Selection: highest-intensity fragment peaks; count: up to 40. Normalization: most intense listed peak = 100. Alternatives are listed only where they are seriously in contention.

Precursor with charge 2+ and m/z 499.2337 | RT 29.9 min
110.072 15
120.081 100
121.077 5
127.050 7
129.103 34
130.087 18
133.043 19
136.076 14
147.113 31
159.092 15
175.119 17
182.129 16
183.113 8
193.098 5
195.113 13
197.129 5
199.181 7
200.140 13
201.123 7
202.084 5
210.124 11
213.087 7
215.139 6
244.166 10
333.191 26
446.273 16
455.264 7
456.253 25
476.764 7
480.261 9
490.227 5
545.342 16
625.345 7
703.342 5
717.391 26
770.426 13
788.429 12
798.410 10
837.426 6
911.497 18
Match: C[+57.0215]GSNVFWK, 99%
Modifications: carbamidomethylation on C1 | Molecular formula: C45H64N12O12S | Theoretical neutral mass: 996.4487 Da | Mass error: +4.1 ppm | Organism: Arabidopsis thaliana | Stretches of unproven order: G2-V5
Assignments:
* 147.113 = y1 +K
* 333.191 = y2 +W
* 480.261 = y3 +F
* 837.426 = y7
* 129.103 = y1-H2O
* 130.087 = y1-NH3
* 133.043 = a1
* 490.227 = parent-H2O++
* 120.081 = immonium F
* 159.092 = immonium W

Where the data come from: The origin of the sample is Arabidopsis thaliana. Experimental condition: strain: Col-0; genotype: wild type; treatment: 15N metabolic labelling. Proteolytic enzyme: trypsin. Which instrument and fragmentation? Orbitrap Exploris 240 and HCD.